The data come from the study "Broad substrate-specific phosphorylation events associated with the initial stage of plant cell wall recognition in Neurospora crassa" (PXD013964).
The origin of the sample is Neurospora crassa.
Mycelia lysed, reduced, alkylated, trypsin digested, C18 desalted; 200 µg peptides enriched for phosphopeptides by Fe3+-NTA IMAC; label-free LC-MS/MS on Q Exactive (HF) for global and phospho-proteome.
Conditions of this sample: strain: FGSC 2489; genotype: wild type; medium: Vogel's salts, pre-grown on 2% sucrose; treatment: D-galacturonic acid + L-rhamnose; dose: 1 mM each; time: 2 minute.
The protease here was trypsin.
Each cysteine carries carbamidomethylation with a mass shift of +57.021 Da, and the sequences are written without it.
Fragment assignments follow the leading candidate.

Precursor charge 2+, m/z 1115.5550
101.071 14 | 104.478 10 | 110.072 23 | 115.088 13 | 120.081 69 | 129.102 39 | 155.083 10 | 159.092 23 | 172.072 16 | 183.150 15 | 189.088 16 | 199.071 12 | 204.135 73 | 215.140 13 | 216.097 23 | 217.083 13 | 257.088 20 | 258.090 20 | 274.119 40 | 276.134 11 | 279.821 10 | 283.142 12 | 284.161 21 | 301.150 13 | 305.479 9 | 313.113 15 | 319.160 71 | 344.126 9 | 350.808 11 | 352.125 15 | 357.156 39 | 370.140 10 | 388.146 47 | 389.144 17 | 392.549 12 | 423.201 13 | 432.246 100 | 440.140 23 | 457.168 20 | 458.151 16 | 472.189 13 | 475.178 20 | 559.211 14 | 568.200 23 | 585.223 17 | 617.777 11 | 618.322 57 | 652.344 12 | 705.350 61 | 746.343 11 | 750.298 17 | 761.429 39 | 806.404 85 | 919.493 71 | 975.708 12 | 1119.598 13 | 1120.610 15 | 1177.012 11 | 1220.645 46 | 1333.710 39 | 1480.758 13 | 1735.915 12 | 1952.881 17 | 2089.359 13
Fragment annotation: y2 204.135; y3 319.160; y4 432.246; y5 618.322; y6 705.350; y7 806.404; y8 919.493; y10 1119.598; y11 1220.645; y12 1333.710; b2 217.083; b4 388.146; b5 475.178; b7 750.298; y1-H2O 129.102; y3-H2O 301.150; b2-H2O 199.071; b3-H2O 313.113; b4-H2O 370.140; b5-H2O 457.168; b5-NH3 458.151; b6-H2O 585.223; a2 189.088; internal NG 172.072; internal IT 215.140; internal TN 216.097; internal SW 274.119; internal QF 276.134; internal QFF 423.201; imm. Q 101.071; imm. F 120.081; imm. W 159.092; y10 M+1 1120.610
Peptide: DTNGSQFFITTVITSWLDGK
Match confidence: 99%
Alternative assignments: none in contention
Chemical formula: C101H152N24O33
Explained intensity: 69%
Bonds covered: 14 of 19
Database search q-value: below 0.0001
Protein match: Peptidyl-prolyl cis-trans isomerase B (cpr2, Q7S7Z6)
Location: 137-156
Organism: Neurospora crassa
Neutral mass: 2229.095 Da